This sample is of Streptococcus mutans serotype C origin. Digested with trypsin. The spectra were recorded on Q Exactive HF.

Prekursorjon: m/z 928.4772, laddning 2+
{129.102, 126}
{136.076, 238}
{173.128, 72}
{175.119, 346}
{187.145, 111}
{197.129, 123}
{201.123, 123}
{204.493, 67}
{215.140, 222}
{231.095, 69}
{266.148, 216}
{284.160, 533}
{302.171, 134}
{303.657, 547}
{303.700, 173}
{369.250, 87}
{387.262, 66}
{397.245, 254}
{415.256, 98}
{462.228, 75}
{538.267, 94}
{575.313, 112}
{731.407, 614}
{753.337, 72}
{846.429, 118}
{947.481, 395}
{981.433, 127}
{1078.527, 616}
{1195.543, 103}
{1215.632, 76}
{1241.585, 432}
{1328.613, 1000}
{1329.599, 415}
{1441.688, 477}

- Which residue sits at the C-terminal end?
  Residue: arginine (R).

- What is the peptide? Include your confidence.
  LTSILSYMTDGVLATDR [0.99]

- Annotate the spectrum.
  136.076 = immonium Y; 173.128 = internal-SI-28; 175.119 = y1; 187.145 = a2; 197.129 = b2-18; 201.123 = internal-SI; 215.140 = b2; 284.160 = b3-18; 302.171 = b3; 387.262 = a4; 397.245 = b4-18; 415.256 = b4; 462.228 = y4; 575.313 = y5; 731.407 = y7; 846.429 = y8; 947.481 = y9; 1078.527 = y10; 1241.585 = y11; 1328.613 = y12; 1441.688 = y13

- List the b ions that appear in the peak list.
  b2, b3 and b4.

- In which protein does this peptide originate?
  histidine kinase (covS, Q93MY3), residues 96 to 112; number of other genes with the same peptide: 1.

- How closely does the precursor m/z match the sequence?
  Using the theoretical m/z of 928.4771, one obtains an error of +0.1 ppm.

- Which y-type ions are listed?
  y1, y4, y5, y7, y8, y9, y10, y11, y12 and y13.